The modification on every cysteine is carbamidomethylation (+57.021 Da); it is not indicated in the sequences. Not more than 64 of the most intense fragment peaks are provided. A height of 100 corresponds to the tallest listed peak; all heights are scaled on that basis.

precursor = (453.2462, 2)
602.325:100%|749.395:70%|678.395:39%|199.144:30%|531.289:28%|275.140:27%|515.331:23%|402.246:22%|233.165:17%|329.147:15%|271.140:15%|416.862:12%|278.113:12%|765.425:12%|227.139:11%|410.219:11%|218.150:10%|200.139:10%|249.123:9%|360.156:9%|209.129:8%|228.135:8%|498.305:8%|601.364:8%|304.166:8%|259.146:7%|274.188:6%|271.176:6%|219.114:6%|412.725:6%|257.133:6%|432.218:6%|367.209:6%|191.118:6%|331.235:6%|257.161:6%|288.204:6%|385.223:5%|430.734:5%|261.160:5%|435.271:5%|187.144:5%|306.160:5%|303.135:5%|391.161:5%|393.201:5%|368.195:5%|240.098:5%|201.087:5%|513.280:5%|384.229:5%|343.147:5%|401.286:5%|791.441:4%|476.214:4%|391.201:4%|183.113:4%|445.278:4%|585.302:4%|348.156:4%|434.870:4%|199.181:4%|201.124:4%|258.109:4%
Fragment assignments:
274.188: y2 +VR
402.246: y3 +Q
531.289: y4 +E
602.325: y5 +A
749.395: y6 +F
304.166: b2 +(carb)-LF
257.161: y2-NH3
385.223: y3-NH3
513.280: y4-H2O
585.302: y5-NH3
329.147: int. AEQ
348.156: int. FAE
476.214: int. FAEQ
Proposed peptide: (carb)-LFAEQVR
How sure: 85%
Alternatives: none found
PTMs: carbamylation on the N-terminus
Matched intensity: 39%
Bonds covered: 5 of 6
Precursor neutral mass: 904.478 Da

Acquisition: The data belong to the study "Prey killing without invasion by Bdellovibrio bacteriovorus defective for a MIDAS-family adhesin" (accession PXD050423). The sample: organism: Escherichia coli prey with Bdellovibrio bacteriovorus predator; strain: B. bacteriovorus HD100 Δbd0875 on E. coli S17-1; material: empty bdelloplasts enriched by Percoll gradient; genotype: predator deletion of bd0875 (MIDAS adhesin). Protease: trypsin. Run on Q Exactive, fragmented with HCD.